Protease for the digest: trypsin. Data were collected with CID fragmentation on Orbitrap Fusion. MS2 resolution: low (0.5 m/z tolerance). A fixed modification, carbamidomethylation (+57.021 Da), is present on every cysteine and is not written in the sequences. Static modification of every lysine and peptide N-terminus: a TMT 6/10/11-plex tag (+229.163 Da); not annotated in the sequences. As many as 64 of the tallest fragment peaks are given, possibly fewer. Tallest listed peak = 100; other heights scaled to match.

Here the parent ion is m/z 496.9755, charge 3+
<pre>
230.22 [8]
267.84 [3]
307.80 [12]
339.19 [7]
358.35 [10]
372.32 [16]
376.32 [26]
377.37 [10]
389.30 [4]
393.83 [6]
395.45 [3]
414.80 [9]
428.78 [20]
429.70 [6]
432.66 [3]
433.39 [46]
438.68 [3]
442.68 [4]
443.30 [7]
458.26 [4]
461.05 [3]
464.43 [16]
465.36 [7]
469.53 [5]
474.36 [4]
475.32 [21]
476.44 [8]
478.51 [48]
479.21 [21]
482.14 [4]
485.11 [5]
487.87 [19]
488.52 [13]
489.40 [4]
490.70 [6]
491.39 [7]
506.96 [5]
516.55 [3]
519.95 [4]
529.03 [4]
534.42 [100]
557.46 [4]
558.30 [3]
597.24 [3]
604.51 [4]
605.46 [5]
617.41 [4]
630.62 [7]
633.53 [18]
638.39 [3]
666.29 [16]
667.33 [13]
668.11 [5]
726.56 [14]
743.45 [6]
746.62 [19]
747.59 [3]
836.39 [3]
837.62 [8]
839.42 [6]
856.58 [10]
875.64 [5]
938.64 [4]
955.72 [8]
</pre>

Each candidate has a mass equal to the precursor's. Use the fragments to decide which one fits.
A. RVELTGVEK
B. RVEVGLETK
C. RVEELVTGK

(C)
Matched b and y ion counts: 9 for A, 8 for B and 18 for C.

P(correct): 0.99
Fragment ions:
* 376.32 = y1
* 433.39 = y2
* 534.42 = y3
* 633.53 = y4
* 746.62 = y5
* 875.64 = y6
* 307.80 = b3^2
* 743.45 = b4
* 372.32 = b4^2
* 856.58 = b5
* 428.78 = b5^2
* 955.72 = b6
* 478.51 = b6^2
* 529.03 = b7^2
* 557.46 = b8^2
* 938.64 = b6-NH3
* 358.35 = a1 or y1-H2O
* 747.59 = y5 iso1